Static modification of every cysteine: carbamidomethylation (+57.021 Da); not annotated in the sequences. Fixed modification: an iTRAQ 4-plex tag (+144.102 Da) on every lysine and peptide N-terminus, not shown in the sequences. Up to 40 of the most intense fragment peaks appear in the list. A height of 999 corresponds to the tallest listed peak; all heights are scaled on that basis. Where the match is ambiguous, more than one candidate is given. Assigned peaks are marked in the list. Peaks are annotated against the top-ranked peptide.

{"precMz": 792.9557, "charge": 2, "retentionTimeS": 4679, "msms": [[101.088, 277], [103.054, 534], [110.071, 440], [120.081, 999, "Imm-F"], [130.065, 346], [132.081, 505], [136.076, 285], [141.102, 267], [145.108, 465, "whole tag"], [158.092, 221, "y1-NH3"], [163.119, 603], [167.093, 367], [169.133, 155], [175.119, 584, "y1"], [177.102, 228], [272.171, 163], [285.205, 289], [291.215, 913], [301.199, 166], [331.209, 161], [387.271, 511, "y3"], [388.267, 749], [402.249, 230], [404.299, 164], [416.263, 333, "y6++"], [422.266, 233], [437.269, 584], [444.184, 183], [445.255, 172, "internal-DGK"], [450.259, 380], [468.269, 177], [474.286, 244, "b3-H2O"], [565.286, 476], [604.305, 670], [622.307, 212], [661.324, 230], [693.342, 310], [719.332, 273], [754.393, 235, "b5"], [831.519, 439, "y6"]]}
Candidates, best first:
* IFSFDGKDVLR	fairly high
Modified residues: only the fixed ones; Theoretical neutral mass: 1583.8915 Da; Mass error: +3.4 ppm; Backbone bonds with an ion: 3 of 10; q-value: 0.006; Source protein: Collagen alpha-1(XVIII) chain (COL18A1, P39060); Protein positions: 1671-1681; Species: Homo sapiens; Neutral mass: 1583.897 Da; Order taken from the database: I1-D5, G6-D8, V9-L10

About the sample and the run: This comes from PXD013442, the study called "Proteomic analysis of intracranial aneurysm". Taxon: Homo sapiens. Experimental condition: material: brain vessel tissue; groups in itraq mix: control and three intracranial aneurysm subgroups (pooled). Proteolysis: trypsin. Fragmentation: HCD; instrument: LTQ Orbitrap.